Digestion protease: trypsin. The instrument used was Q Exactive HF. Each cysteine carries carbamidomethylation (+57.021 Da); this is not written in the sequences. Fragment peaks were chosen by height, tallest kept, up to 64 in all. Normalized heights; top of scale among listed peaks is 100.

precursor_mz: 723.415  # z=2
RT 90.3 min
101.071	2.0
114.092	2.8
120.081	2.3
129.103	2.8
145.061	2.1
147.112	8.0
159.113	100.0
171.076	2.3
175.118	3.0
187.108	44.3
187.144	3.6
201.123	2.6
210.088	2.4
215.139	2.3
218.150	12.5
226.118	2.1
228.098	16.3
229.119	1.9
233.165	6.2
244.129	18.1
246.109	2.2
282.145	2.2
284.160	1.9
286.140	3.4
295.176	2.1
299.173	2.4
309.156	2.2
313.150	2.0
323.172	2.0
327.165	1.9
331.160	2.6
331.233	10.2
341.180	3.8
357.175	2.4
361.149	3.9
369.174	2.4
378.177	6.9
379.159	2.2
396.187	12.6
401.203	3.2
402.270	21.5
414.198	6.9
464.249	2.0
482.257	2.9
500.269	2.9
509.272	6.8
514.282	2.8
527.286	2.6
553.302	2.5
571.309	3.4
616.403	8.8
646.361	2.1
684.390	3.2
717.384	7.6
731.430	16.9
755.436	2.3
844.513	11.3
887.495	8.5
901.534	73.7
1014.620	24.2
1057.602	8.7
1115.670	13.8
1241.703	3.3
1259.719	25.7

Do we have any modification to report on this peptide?
No, nothing to report.

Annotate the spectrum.
129.103 = y1-H2O, 145.061 = internal GS, 147.112 = y1, 159.113 = a2, 187.108 = b2, 187.144 = internal TL-CO, 201.123 = y2-NH3, 215.139 = internal TL, 218.150 = y2, 226.118 = b3-H2O, 228.098 = internal GST-H2O, 229.119 = internal LD, 244.129 = b3, 246.109 = internal GST, 286.140 = internal GLD, 313.150 = b4-H2O, 331.160 = b4, 331.233 = y3, 401.203 = internal DTIA, 402.270 = y4, 414.198 = b5-H2O, 527.286 = b6-H2O, 616.403 = y6, 731.430 = y7, 844.513 = y8, 901.534 = y9, 1014.620 = y10, 1115.670 = y11, 1241.703 = y13-H2O, 1259.719 = y13

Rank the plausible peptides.
SVGSTLGLDTIALAK [99%]

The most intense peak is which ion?
The ion a2 accounts for m/z 159.113: the first 2 residues (SV), charge 1+, minus CO.

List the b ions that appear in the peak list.
b2, b3 and b4.

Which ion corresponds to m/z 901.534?
Ion: y9. m/z: 901.534. Corresponds to the last 9 residues (GLDTIALAK), charge 1+.

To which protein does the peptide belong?
L-glutamate gamma-semialdehyde dehydrogenase (MLI01_22490, A0A4Y4BAM9, Microbacterium maritypicum), residues 509 to 523; the same sequence is also encoded elsewhere (other genes: 3).